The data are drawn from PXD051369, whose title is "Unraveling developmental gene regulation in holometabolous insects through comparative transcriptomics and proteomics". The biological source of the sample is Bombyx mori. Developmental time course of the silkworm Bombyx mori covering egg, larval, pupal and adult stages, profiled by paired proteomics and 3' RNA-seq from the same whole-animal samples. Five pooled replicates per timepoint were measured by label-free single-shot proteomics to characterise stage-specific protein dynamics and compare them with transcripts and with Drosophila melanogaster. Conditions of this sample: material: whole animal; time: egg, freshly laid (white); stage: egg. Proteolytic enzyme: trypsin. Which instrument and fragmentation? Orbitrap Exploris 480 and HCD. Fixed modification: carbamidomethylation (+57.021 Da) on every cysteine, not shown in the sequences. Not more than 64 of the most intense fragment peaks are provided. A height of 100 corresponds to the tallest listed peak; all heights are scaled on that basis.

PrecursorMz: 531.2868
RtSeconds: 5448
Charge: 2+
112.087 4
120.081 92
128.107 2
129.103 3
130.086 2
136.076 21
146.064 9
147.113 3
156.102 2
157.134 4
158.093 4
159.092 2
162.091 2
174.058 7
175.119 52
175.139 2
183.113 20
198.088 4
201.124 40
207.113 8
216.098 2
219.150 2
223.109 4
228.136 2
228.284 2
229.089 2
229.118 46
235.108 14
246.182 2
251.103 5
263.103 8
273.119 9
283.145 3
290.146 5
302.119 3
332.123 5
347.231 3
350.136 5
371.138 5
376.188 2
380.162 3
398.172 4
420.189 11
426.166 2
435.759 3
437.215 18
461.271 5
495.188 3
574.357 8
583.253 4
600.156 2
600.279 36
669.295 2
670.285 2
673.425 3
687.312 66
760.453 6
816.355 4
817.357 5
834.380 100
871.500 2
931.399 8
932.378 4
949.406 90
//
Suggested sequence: [Acetyl]-MQSVINTVK
Estimated confidence: 90%
Not ruled out: none found
Modifications: acetylation on the N-terminus; Formula: C45H80N12O15S; Precursor mass error: +0.3 ppm; Bonds covered: 8 of 8; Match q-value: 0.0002
What each peak is: 147.113 is y1 +K, 246.182 is y2 +V, 347.231 is y3 +T, 461.271 is y4 +N, 574.357 is y5 +I, 673.425 is y6 +V, 760.453 is y7 +S, 174.058 is b1 +[Acetyl]-M, 302.119 is b2 +Q, 129.103 is y1-H2O, 130.086 is y1-NH3, 871.500 is y8-NH3, 435.759 is y8-H2O(2+), 371.138 is b3-H2O, 146.064 is a1
Probably mixed in: IDFSYFDR (2+, m/z 531.75): 175.119 is y1, 229.118 is b2, 290.146 is y2, 376.188 is b3, 437.215 is y3, 600.279 is y4, 687.312 is y5, 834.380 is y6, 949.406 is y7